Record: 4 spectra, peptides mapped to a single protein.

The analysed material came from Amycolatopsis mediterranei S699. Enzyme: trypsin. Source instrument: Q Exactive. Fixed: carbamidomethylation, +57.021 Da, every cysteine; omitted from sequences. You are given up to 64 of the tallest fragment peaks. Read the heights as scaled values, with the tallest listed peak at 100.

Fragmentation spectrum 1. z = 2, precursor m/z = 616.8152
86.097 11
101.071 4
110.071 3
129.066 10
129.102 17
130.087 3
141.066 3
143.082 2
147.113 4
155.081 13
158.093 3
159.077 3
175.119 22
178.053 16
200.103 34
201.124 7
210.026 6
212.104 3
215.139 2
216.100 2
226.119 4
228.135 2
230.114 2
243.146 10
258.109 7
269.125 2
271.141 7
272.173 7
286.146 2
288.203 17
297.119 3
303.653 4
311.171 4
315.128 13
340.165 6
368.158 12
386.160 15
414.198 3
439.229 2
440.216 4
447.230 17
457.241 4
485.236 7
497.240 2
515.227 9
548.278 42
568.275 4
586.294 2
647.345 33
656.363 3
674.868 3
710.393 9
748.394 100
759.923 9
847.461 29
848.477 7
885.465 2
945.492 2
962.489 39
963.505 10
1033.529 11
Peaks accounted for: 175.119 [y(1) +R]; 447.230 [y(5)]; 548.278 [y(6) +T]; 647.345 [y(7) +V]; 748.394 [y(8) +T]; 847.461 [y(9) +V]; 962.489 [y(10) +D]; 1033.529 [y(11) +A]; 129.066 [b(2) +AG]; 200.103 [b(3) +A]; 271.141 [b(4) +A]; 485.236 [b(6) +DV]; 158.093 [y(1)-NH3]; 368.158 [b(5)-H2O]; 568.275 [b(7)-H2O]; 101.071 [a(2)]; 243.146 [a(4)]; 457.241 [a(6)]; 141.066 [int(TG-H2O)]; 143.082 [int(AA)]; 159.077 [int(TG)]; 201.124 [int(VT)]; 216.100 [int(GSA)]; 258.109 [int(AAD)]; 315.128 [int(GAAD)]
Shortlist:
1. AGAADVTVTGSAGR | 99%

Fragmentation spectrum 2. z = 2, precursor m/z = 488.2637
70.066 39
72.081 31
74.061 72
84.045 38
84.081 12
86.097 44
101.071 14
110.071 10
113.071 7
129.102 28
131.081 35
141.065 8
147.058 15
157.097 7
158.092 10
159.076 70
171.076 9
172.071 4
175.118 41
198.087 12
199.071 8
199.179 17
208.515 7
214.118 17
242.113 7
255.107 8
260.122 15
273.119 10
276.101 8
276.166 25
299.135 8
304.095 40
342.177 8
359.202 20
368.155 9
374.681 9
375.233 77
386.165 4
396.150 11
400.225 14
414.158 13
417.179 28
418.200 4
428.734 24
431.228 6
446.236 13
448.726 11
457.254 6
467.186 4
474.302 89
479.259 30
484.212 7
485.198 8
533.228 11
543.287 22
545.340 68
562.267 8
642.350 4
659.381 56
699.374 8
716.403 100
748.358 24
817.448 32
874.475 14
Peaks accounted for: 175.118 [y(1) +R]; 276.166 [y(2) +T]; 375.233 [y(3) +V]; 474.302 [y(4) +V]; 545.340 [y(5) +A]; 659.381 [y(6) +N]; 716.403 [y(7) +G]; 817.448 [y(8) +T]; 874.475 [y(9) +G]; 159.076 [b(2) +TG]; 260.122 [b(3) +T]; 158.092 [y(1)-NH3]; 642.350 [y(6)-NH3]; 699.374 [y(7)-NH3]; 400.225 [y(8)-H2O++]; 428.734 [y(9)-H2O++]; 141.065 [b(2)-H2O]; 242.113 [b(3)-H2O]; 299.135 [b(4)-H2O]; 414.158 [b(5)-NH3]; 484.212 [b(6)-H2O]; 485.198 [b(6)-NH3]; 74.061 [a(1)]; 131.081 [a(2)]; 479.259 [precursor-H2O++]; 172.071 [int(GN)]; 255.107 [int(TGN-H2O)]; 273.119 [int(TGN)]; 342.177 [int(GNAV)]; 72.081 [Imm-V]
Shortlist:
1. TGTGNAVVTR | 99%

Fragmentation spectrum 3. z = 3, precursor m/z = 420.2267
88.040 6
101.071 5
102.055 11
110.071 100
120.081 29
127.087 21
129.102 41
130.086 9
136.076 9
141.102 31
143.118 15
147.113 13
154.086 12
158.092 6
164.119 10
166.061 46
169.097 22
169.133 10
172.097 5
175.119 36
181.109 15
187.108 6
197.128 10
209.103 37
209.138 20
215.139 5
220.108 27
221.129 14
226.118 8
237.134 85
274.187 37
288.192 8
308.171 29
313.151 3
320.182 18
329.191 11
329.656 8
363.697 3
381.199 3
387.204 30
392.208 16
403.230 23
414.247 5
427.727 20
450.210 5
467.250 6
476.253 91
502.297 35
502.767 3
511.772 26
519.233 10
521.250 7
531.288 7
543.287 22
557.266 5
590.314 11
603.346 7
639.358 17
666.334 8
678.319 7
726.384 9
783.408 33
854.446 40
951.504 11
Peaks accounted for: 175.119 [y(1) +R]; 274.187 [y(2) +V]; 403.230 [y(3) +E]; 502.297 [y(4) +V]; 639.358 [y(5) +H]; 320.182 [y(5)++]; 726.384 [y(6) +S]; 363.697 [y(6)++]; 783.408 [y(7) +G]; 392.208 [y(7)++]; 854.446 [y(8) +A]; 427.727 [y(8)++]; 951.504 [y(9) +P]; 511.772 [y(10)++ +A]; 387.204 [y(11)+++ +H]; 237.134 [b(2) +VH]; 308.171 [b(3) +A]; 158.092 [y(1)-NH3]; 467.250 [y(9)-H2O++]; 502.767 [y(10)-H2O++]; 209.138 [a(2)]; 141.102 [int(AP-CO)]; 169.097 [int(AP)]; 181.109 [int(HA-CO)]; 209.103 [int(HA)]; 226.118 [int(PAG)]; 313.151 [int(PAGS)]; 450.210 [int(PAGSH)]; 102.055 [Imm-E]; 110.071 [Imm-H]
Shortlist:
1. VHAPAGSHVEVR | 99%

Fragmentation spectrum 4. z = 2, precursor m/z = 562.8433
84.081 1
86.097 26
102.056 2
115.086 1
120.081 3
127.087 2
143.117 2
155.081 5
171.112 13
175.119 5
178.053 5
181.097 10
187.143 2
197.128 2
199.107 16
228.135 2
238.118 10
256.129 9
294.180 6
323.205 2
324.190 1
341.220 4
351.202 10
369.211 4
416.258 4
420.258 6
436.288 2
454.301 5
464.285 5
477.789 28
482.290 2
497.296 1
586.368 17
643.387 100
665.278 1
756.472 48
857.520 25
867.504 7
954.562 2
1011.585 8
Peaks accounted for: 175.119 [y(1) +R]; 416.258 [y(3) +QL]; 586.368 [y(5) +GL]; 643.387 [y(6) +G]; 756.472 [y(7) +L]; 857.520 [y(8) +T]; 954.562 [y(9) +P]; 477.789 [y(9)++]; 1011.585 [y(10) +G]; 171.112 [b(2) +LG]; 369.211 [b(4) +PT]; 482.290 [b(5) +L]; 420.258 [y(8)-H2O++]; 497.296 [y(10)-H2O++]; 351.202 [b(4)-H2O]; 464.285 [b(5)-H2O]; 143.117 [a(2)]; 341.220 [a(4)]; 454.301 [a(5)]; 127.087 [int(GP-CO)]; 155.081 [int(GP)]; 181.097 [int(PT-H2O)]; 199.107 [int(PT)]; 228.135 [int(LGG)]; 238.118 [int(GPT-H2O)]; 256.129 [int(GPT)]; 86.097 [Imm-L/I]
Shortlist:
1. LGPTLGGLQLR | 99%

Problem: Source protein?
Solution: DUF4097 domain-containing protein (RAM_32345, A0A9R0P267).

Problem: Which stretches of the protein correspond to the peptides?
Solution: VHAPAGSHVEVR (125-136), AGAADVTVTGSAGR (137-150), LGPTLGGLQLR (180-190), TGTGNAVVTR (295-304).

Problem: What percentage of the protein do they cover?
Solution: The peptides include 47 of the 307 residues of the protein (15%).